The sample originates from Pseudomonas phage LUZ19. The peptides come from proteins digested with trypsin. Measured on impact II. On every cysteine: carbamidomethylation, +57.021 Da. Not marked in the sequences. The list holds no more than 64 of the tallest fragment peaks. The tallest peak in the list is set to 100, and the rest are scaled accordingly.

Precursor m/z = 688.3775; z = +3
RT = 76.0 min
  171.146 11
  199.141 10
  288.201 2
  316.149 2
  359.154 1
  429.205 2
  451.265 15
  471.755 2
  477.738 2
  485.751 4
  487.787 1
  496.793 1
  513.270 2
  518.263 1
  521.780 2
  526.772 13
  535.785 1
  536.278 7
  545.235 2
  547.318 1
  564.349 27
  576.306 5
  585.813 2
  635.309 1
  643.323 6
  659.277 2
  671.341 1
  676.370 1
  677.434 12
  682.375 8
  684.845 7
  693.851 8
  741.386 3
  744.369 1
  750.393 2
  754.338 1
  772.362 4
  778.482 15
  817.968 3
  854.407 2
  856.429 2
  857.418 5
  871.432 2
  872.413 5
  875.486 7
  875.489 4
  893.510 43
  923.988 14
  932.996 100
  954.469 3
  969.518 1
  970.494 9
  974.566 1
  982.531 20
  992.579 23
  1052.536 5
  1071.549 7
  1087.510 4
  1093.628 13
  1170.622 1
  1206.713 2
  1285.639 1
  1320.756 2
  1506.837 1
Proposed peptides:
  VVN(deam)DKWNLTVDTLLYLR (prob. 99%)
Modified residues: deamidation on N3 | Matched intensity: 80% | Bonds covered: 15 of 16 | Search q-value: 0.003 | Precursor neutral mass: 2062.111 Da | Order taken from the database: L16-R17
Peak assignments: 288.201 is y2+; 316.149 is internal-TVD; 359.154 is internal-N(deam)DK; 451.265 is y3+; 485.751 is b8++; 487.787 is y8-H2O++; 496.793 is y8++; 536.278 is b9++; 545.235 is internal-N(deam)DKW; 547.318 is y9++; 564.349 is y4+; 585.813 is b10++; 643.323 is b11++; 677.434 is y5+; 682.375 is prec-H2O+++; 684.845 is b12-H2O++; 693.851 is b12++; 741.386 is b13-H2O++; 750.393 is b13++; 778.482 is y6+; 817.968 is y13++; 857.418 is b7+; 875.486 is y14++; 893.510 is y7+; 923.988 is y15-H2O++; 932.996 is y15++; 970.494 is b8+; 974.566 is y8-H2O+; 982.531 is y16++; 992.579 is y8+; 1071.549 is b9+; 1093.628 is y9+; 1170.622 is b10+; 1206.713 is y10+; 1285.639 is b11+; 1320.756 is y11+; 1506.837 is y12+